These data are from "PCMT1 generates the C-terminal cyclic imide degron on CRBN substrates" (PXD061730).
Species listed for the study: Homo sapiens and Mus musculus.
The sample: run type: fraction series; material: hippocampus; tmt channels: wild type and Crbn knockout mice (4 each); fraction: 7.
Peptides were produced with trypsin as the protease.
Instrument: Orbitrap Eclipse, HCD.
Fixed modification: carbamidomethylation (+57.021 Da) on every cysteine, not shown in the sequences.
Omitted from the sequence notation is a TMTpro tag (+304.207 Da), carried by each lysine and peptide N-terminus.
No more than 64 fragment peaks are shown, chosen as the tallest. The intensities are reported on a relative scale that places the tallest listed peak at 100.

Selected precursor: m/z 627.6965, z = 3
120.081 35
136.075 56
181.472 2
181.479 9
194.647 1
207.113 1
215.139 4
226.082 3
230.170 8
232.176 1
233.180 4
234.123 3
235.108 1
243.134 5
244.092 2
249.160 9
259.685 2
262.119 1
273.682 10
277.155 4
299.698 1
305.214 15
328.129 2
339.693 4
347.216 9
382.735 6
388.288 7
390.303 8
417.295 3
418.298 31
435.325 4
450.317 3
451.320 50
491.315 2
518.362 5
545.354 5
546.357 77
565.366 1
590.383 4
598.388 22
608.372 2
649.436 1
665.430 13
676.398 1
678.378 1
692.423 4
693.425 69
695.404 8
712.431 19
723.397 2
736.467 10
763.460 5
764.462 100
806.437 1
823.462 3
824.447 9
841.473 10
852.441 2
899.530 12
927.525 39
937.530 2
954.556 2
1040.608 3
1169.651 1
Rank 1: LQFAYLENFK
Est. probability: 0.99
Also possible: none in contention
Theoretical neutral mass: 1880.0693 Da
Error: -0.9 ppm
Matched intensity: 86%
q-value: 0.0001
Precursor neutral mass: 1880.068 Da
Fragment matches:
120.081 → Imm-F
136.075 → Imm-Y
207.113 → internal AY-CO
215.139 → internal LE-CO
226.082 → internal EN-H2O
234.123 → internal NF-CO
235.108 → internal AY
243.134 → internal LE
244.092 → internal EN
249.160 → internal YL-CO
262.119 → internal NF
277.155 → internal YL
299.698 → y2++
305.214 → whole tag
390.303 → a1+
418.298 → b1+
451.320 → y1+
518.362 → a2+
546.357 → b2+
598.388 → y2+
665.430 → a3+
676.398 → b3-NH3+
693.425 → b3+
695.404 → y3-NH3+
712.431 → y3+
723.397 → y9-H2O++
736.467 → a4+
764.462 → b4+
823.462 → y4-H2O+
824.447 → y4-NH3+
841.473 → y4+
899.530 → a5+
927.525 → b5+
937.530 → y5-NH3+
954.556 → y5+
1040.608 → b6+
1169.651 → b7+